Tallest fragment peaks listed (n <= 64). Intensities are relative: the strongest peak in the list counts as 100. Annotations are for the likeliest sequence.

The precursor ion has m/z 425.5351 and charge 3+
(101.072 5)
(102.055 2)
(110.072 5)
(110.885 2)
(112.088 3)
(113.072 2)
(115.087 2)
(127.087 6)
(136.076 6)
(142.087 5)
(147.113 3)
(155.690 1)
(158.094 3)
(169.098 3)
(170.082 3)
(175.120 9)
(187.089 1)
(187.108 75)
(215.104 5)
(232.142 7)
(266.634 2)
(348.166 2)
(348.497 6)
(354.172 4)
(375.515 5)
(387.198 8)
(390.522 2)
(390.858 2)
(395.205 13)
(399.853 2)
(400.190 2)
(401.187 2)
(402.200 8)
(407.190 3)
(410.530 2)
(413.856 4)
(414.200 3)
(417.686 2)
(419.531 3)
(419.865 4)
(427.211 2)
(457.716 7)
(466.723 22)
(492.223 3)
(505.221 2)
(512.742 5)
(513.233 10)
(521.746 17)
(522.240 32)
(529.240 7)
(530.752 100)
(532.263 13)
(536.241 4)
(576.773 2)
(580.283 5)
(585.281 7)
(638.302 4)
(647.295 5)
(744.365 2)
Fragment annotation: 530.752 y8 2+, 187.108 a2, 522.240 b8 2+, 466.723 y7 2+, 521.746 y8-H2O 2+, 395.205 y3, 532.263 y4, 513.233 b8-H2O 2+, 175.120 y1, 402.200 y6 2+, 457.716 y7-H2O 2+, 529.240 internal QERD, 232.142 y2, 136.076 imm Y, 580.283 y9 2+, 110.072 imm H, 215.104 b2, 647.295 y5, 101.072 imm Q, 419.865 precursor-NH3 3+, 354.172 y8 3+, 419.531 precursor-H2O 3+, 112.088 imm R-NH3, 158.094 y1-NH3, 102.055 imm E, 266.634 y4 2+
ID: DVQERDHYGR (prob. 99%)
Calculated mass: 1273.5800 Da; Precursor error: +2.7 ppm; Matched intensity: 78%; Bond coverage: 9 of 9; From protein: Micrococcal nuclease (SAMN02745219_01789, A0A1M6GQK2); Position in protein: 129-138; Neutral mass: 1273.583 Da; Residues whose order the peaks leave open: none

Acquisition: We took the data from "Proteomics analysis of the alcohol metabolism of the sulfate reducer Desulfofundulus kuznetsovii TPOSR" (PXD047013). This sample is of Desulfofundulus sp. TPOSR origin. Recorded for this sample: strain: TPOSR (DSM 110707); genome: GCF_011393055.1; material: cells; treatment: lactate (20 mM) as electron donor; time: mid-exponential phase. enzyme=trypsin. Instrument: Orbitrap Exploris 480; fragmentation: HCD.